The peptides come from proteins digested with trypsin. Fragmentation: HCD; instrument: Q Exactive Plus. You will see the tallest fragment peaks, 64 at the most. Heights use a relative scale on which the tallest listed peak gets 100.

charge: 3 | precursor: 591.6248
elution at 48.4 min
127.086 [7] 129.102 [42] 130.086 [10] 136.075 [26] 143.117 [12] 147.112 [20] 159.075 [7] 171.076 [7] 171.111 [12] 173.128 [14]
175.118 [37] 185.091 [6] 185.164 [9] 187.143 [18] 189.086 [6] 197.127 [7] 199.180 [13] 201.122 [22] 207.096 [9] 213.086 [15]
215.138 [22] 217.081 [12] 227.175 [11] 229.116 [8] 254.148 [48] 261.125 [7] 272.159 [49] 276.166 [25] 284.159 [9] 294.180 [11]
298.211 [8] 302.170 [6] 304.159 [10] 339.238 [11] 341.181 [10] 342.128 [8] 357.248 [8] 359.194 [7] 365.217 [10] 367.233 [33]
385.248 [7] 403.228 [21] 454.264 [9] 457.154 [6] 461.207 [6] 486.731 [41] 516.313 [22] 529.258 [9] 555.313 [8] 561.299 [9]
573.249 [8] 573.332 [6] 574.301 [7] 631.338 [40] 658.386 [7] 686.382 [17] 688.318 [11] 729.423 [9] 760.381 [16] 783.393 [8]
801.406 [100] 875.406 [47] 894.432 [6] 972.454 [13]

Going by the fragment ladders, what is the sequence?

The precursor is at m/z 591.6248, its charge is 3+, and its neutral mass is 1771.853 Da.

Stepping through the y ions from the C-terminus, beginning from water plus a proton (19.018):
y1 175.118: +156.100 = R
y2 304.159: +129.041 = E
y3 403.228: +99.069 = V
y4 516.313: +113.085 = L/I
y5 631.338: +115.025 = D
y6 760.381: +129.043 = E
y7 875.406: +115.025 = maybe D
y8 972.454: +97.048 = P
From: last y ion; to: whole peptide (MH+); difference: 800.41 = an unresolved gap

b ladder (N-terminus first), start = proton (1.007):
b2 227.175: +226.168 = maybe L/I + L/I
b ion 686.382: +459.207 = an unresolved gap
b ion 801.406: +115.024 = D

The steps fix [gap 226.168][gap 459.207]DP[gap 115.025]EDLVER, where a mass stands for residues that they leave open. I and L are not distinguished.

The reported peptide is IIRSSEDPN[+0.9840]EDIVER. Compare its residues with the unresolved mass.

226.168 = II (calculated 226.168)
459.207 = RSSE (calculated 459.208)
115.025 = N[+0.9840] (calculated 115.027)
The whole peptide comes to 1771.859 Da, against 1771.853 measured.

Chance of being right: 99%
Fragment assignments:
175.118 y1
199.180 a2
227.175 b2
304.159 y2
342.128 int EDP
403.228 y3
457.154 int EDPN[+0.9840]
486.731 y8^2
516.313 y4
631.338 y5
658.386 a6
686.382 b6
760.381 y6
783.393 b7-H2O
801.406 b7
875.406 y7
972.454 y8